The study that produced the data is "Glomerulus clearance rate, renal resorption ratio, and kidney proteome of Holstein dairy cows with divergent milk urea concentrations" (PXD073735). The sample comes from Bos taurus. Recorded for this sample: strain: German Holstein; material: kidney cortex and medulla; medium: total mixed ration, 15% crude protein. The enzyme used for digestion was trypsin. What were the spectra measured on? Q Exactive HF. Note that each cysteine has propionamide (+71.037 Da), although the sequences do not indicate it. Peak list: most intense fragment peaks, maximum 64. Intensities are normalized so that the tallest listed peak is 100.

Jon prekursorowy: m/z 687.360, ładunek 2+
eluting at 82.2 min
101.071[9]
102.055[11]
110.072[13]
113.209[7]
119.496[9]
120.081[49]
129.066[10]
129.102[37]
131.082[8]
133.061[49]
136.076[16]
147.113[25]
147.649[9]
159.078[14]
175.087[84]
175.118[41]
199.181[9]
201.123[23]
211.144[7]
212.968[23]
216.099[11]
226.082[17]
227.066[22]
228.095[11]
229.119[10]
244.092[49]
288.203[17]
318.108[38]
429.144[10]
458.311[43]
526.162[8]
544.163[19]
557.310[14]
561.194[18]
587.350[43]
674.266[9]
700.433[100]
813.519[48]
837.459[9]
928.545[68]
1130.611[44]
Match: DQW[+15.9949]DIIEGLIR
Conf.: probable
Runners-up: -
Chemical formula: C61H96N16O20; Monoisotopic mass: 1372.6987 Da; Matched intensity: 60%; Cleavages seen: 8 of 10; From protein: 2,4-dienoyl-CoA reductase [(3E)-enoyl-CoA-producing], mitochondrial (DECR1, A0A3Q1LNW7); Residues: 314-324; Species: Bos taurus; Neutral mass: 1372.705 Da; Order not shown by the fragments: D1-Q2, G8-L9
Marked peaks: {"101.071": "Q immonium", "102.055": "E immonium", "175.118": "y1", "201.123": "int(DI-CO)", "216.099": "a2", "226.082": "b2-H2O", "227.066": "b2-NH3", "229.119": "int(DI)", "244.092": "b2", "288.203": "y2", "318.108": "int(W[+15.9949]D)", "429.144": "b3-NH3", "458.311": "y4", "544.163": "b4-NH3", "561.194": "b4", "587.350": "y5", "700.433": "y6", "813.519": "y7", "928.545": "y8", "1130.611": "y9"}